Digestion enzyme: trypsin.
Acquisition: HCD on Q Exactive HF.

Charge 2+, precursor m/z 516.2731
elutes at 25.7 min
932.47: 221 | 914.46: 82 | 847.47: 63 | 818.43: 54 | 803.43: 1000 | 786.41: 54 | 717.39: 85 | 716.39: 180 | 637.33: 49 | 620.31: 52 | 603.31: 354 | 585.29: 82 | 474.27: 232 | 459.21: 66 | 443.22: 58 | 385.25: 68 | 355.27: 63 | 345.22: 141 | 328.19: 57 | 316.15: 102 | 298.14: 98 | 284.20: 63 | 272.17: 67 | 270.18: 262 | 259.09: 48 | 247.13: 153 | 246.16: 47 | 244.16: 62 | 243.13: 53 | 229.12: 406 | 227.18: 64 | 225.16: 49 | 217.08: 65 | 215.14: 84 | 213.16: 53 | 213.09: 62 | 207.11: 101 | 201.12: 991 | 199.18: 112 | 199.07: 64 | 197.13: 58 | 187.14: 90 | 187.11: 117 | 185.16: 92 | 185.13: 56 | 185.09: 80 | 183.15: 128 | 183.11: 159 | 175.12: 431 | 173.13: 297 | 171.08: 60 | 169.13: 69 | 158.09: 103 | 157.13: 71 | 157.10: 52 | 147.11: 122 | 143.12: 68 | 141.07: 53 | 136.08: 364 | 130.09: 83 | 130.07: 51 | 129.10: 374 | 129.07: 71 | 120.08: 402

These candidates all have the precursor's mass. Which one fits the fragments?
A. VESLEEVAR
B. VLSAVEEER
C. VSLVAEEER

A; VESLEEVAR. Matched b and y ions by option: 10 for A, 3 for B and 3 for C.

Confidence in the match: very high
Peak annotations: 158.09 y1-NH3; 175.12 y1; 199.07 int. ES-H2O; 201.12 a2; 215.14 int. LE-CO; 217.08 int. ES; 229.12 b2; 243.13 int. LE; 246.16 y2; 259.09 int. EE; 298.14 b3-H2O; 316.15 b3; 345.22 y3; 459.21 int. ESLE; 474.27 y4; 603.31 y5; 716.39 y6; 803.43 y7; 914.46 y8-H2O; 932.47 y8